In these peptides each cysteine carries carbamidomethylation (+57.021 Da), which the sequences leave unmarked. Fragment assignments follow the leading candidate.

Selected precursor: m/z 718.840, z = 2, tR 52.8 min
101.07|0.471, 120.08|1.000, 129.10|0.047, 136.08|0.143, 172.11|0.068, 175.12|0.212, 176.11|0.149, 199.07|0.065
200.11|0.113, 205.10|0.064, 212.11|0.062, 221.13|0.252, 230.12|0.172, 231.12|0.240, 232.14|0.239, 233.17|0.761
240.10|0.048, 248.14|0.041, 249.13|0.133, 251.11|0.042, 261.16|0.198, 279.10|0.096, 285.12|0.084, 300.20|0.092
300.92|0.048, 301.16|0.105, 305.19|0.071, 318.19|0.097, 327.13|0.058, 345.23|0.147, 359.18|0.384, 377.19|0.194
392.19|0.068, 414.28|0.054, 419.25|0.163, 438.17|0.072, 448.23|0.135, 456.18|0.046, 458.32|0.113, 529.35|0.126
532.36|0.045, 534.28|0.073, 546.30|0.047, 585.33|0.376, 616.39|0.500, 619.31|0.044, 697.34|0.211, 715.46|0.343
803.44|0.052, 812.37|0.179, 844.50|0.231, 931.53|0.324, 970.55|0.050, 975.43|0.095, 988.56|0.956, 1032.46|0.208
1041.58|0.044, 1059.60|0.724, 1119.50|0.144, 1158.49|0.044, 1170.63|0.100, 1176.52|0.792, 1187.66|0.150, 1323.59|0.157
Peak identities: imm. F (120.08) | y10 (1176.52) | a2 (233.17) | y1 (175.12) | y5 (697.34) | y8 (1032.46) | b2 (261.16) | y6 (812.37) | y3 (419.25) | y11 (1323.59) | y9 (1119.50) | imm. Y (136.08) | b3 (318.19) | y7 (975.43) | y4 (534.28) | internal YDL (392.19)
Putative peptide: IFGSGYDYDLMR 0.99
Elemental formula: C65H93N15O20S
Calculated monoisotopic mass: 1435.6442 Da
Explained intensity: 36%
Bond coverage: 10 of 11
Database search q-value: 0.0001
Protein: Glycosyltransferase family 4 protein (CNY62_02900, A0A1D2KXV3)
Species: Brochothrix thermosphacta
Stretches of unproven order: L10-M11

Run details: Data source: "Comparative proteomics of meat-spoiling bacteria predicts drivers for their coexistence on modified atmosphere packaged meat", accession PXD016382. Recorded for this sample: material: bacterial cells; medium: meat simulation medium; time: exponential growth phase. For digestion, trypsin was used. Acquired on Q Exactive HF-X with HCD.